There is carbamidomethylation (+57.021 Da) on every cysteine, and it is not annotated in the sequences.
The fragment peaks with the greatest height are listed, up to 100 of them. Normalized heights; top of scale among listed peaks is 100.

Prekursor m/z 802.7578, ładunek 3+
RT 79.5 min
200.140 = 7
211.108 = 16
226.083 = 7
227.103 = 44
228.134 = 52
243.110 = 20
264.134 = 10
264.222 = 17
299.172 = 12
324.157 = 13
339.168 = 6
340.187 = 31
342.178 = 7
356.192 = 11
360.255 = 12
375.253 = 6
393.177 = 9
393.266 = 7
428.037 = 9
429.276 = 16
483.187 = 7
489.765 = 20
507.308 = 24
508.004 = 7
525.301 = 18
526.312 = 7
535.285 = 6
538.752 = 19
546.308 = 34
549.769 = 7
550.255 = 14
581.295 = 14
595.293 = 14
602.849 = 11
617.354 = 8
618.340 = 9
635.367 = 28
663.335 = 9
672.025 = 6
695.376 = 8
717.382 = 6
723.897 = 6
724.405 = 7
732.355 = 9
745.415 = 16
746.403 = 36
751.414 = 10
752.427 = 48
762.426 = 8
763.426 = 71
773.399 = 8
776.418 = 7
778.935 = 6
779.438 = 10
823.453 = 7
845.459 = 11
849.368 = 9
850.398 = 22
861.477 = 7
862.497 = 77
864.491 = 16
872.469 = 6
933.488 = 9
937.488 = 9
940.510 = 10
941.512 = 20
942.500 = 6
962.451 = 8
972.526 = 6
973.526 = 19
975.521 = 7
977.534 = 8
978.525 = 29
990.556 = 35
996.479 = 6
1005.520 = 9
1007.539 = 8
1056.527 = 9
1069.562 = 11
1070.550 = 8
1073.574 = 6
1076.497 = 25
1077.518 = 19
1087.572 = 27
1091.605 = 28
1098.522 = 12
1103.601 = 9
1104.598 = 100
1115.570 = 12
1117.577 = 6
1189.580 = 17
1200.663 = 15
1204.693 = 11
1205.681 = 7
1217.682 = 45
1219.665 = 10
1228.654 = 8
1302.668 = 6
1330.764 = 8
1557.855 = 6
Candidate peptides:
1) VQK(+4)S(ph)PPEPEIINQVQQNELK(+4) (prob. 0.99)
Mods: a SILAC label on K3, phosphorylation on S4 and a SILAC label on K20 | Molecular formula: C101H161[2H]8N28O37P | Monoisotopic mass: 2405.2443 Da | Precursor mass error: +3.0 ppm | Bonds covered: 14 of 19 | Protein: Phosphatidylinositide phosphatase SAC2 (INPP5F, Q9Y2H2) | Location: 1100-1119 | Protein's organism: Homo sapiens | Observed mass: 2405.252 Da | Residues whose order the peaks leave open: V1-Q2, P5-E7, P8-E9, L19-K20
Ions assigned: 200.140: a2; 211.108: b2-NH3; 227.103: internal-PE; 228.134: b2; 243.110: internal-NQ; 264.222: y2; 324.157: internal-PPE; 340.187: internal-PEI; 342.178: internal-NQV; 356.192: internal-INQ; 360.255: b3; 375.253: y3-H2O; 393.266: y3; 429.276: b4-H3PO4; 489.765: b9-H3PO4 2+; 507.308: y4; 538.752: b9 2+; 546.308: b10-H3PO4 2+; 550.255: internal-PPEPE; 595.293: b10 2+; 602.849: b11-H3PO4 2+; 617.354: y5-H2O; 618.340: y5-NH3; 635.367: y5; 663.335: internal-PPEPEI; 695.376: internal-PEIINQ; 723.897: b13-H3PO4 2+; 724.405: b13-H3PO4 2+ 13C; 745.415: y6-H2O; 746.403: y6-NH3; 752.427: b7-H3PO4; 763.426: y6; 778.935: y13 2+; 779.438: y13 2+ 13C; 850.398: b7; 862.497: y7; 940.510: y16 2+; 973.526: y8-NH3; 978.525: b9-H3PO4; 990.556: y8; 1076.497: b9; 1087.572: y9-NH3; 1091.605: b10-H3PO4; 1104.598: y9; 1189.580: b10; 1200.663: y10-NH3; 1204.693: b11-H3PO4; 1217.682: y10; 1302.668: b11; 1330.764: y11

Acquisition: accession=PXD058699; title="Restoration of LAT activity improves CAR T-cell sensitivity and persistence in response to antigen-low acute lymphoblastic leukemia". The sample was sourced from Homo sapiens. Recorded for this sample: strain: Jurkat (CD22BBz CAR clone) co-incubated with NALM6; material: cells; time: 15 min co-incubation; extract: phosphopeptides (TiO2 and Fe-NTA enrichment); fraction: high pH fraction 11. The proteins had been digested by trypsin. Tandem mass spectra were obtained on Q Exactive HF-X by means of HCD fragmentation.